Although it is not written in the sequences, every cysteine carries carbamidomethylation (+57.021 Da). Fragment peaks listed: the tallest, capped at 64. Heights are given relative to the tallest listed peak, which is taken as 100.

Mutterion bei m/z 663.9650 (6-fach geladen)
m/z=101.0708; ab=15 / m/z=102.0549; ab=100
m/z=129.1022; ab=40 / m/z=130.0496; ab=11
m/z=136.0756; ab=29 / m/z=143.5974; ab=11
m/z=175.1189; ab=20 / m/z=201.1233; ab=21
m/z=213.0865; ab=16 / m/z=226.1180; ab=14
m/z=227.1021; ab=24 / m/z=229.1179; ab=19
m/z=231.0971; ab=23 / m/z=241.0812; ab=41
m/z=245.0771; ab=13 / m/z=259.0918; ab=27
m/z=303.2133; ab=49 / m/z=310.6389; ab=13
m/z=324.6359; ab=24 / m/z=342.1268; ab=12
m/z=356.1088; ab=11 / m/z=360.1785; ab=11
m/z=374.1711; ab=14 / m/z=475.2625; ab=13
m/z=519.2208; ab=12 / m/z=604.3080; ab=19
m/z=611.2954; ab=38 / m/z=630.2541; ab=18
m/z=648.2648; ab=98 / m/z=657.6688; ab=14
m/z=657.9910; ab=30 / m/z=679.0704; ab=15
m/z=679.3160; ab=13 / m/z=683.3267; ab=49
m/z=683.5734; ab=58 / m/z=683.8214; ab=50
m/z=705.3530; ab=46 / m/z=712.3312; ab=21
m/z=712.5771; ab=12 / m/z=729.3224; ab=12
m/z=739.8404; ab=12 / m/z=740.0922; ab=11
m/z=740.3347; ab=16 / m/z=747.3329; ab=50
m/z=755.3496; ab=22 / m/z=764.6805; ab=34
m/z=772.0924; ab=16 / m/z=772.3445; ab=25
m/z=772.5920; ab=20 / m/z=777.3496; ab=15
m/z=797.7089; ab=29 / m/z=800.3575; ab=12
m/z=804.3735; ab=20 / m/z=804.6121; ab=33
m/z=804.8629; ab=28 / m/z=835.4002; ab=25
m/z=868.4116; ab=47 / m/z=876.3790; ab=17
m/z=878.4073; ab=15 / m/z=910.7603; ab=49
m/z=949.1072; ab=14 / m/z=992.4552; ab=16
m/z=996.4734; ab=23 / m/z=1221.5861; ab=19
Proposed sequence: CKETEVEEEDPELVTCKHQCQQPQQYTEGDKR
Confidence: 99%
Other contenders: -
Modifications: only the fixed ones
Calculated monoisotopic mass: 3977.7466 Da
Backbone bonds with an ion: 18 of 31
Neutral mass: 3977.746 Da
Peak identities: Imm-Q = 101.0708, Imm-E = 102.0549, Imm-Y = 136.0756, y2-NH3^2 = 143.5974, y1 = 175.1189, internal-VT = 201.1233, internal-DP = 213.0865, internal-QP = 226.1180, internal-PE = 227.1021, internal-EV = 229.1179, internal-ET = 231.0971, internal-EE-H2O = 241.0812, internal-ED = 245.0771, internal-EE = 259.0918, y2 = 303.2133, b5^2 = 324.6359, internal-EDP = 342.1268, b6^2 = 374.1711, y4 = 475.2625, b4 = 519.2208, y5 = 604.3080, y10^2 = 611.2954, b5-H2O = 630.2541, b5 = 648.2648, y6 = 705.3530, b6-H2O = 729.3224, b6 = 747.3329, y18^3 = 764.6805, y19^3 = 797.7089, y20^3 = 835.4002, y7 = 868.4116, b7 = 876.3790, y21^3 = 878.4073, y22^3 = 910.7603, y23^3 = 949.1072, y8 = 996.4734, y10 = 1221.5861

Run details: The protease used was trypsin. Acquisition details: instrument Orbitrap Exploris 480, fragmentation HCD.